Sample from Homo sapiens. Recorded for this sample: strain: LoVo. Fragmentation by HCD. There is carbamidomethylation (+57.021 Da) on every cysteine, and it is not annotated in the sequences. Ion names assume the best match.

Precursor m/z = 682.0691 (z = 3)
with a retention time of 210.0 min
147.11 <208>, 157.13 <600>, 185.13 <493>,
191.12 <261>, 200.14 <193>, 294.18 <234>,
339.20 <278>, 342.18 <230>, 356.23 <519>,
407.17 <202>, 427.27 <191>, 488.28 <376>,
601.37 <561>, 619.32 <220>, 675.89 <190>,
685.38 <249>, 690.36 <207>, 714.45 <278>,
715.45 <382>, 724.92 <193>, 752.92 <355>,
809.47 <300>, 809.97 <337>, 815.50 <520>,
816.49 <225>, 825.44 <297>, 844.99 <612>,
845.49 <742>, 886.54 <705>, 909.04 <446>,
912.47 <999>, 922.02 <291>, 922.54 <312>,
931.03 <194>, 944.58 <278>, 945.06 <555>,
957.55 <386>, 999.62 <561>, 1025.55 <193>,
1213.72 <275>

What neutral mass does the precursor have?
2043.185 Da, i.e. (m/z − 1.00728) × 3.

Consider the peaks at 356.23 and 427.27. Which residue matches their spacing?
The match is alanine (A): gap 71.04, residue mass 71.04.

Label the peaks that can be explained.
147.11 -> y1; 157.13 -> internal AI-CO; 185.13 -> internal AI; 200.14 -> a2; 339.20 -> b3-NH3; 342.18 -> internal LNN; 356.23 -> b3; 407.17 -> internal GPHD; 427.27 -> b4; 488.28 -> y4; 601.37 -> y5; 675.89 -> y12++; 714.45 -> y6; 752.92 -> y14++; 809.47 -> y15++; 809.97 -> y15++ isotope; 815.50 -> y7; 844.99 -> y16++; 845.49 -> y16++ isotope; 886.54 -> y8; 909.04 -> y17++; 999.62 -> y9; 1213.72 -> y11

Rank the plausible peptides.
[Carbamyl]-IAKAIGPHDVLATLLNNLK [0.98]